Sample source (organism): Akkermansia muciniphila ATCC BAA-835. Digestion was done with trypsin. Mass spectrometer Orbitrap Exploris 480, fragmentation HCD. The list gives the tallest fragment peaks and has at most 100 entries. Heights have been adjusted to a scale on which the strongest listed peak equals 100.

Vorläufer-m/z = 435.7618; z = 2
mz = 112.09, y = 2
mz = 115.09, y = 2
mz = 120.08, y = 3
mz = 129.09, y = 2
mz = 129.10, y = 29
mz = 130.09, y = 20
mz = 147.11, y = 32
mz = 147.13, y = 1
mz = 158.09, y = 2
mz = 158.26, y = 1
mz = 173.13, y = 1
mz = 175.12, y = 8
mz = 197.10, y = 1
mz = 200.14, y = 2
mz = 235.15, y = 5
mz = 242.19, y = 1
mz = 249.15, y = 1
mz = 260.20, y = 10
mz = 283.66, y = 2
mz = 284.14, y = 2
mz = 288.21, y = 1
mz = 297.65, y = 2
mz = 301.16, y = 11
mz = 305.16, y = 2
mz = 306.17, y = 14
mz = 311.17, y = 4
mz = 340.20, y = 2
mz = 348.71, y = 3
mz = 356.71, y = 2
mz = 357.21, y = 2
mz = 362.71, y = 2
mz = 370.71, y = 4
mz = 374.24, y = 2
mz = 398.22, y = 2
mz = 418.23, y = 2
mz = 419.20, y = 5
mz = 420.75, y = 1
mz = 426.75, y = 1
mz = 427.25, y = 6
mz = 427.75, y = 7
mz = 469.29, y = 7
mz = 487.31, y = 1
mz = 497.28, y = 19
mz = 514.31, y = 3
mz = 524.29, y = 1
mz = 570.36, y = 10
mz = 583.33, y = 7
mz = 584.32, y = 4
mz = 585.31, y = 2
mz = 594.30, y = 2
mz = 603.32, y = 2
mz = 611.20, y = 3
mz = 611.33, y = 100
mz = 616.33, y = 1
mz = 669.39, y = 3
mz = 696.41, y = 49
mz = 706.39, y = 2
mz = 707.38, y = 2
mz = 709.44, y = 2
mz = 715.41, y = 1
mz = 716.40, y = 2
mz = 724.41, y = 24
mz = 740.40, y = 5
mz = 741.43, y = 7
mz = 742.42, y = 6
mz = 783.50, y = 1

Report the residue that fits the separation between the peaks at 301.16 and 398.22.
The match is proline (P): gap 97.06, residue mass 97.05.

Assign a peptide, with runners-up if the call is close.
SGRPVNIK
Estimated probability: 99%

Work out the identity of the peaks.
112.09 → immonium R-NH3
129.10 → y1-H2O
130.09 → y1-NH3
147.11 → y1
242.19 → y2-H2O
249.15 → b5^2+
260.20 → y2
284.14 → b3-NH3
297.65 → b6-NH3^2+
301.16 → b3
306.17 → b6^2+
311.17 → int(PVN)
357.21 → y3-NH3
362.71 → b7^2+
374.24 → y3
398.22 → b4
426.75 → precursor-H2O^2+
427.25 → precursor-NH3^2+
469.29 → a5
497.28 → b5
570.36 → y5
583.33 → a6
594.30 → b6-NH3
611.33 → b6
696.41 → a7
706.39 → b7-H2O
707.38 → b7-NH3
709.44 → y6-NH3
724.41 → b7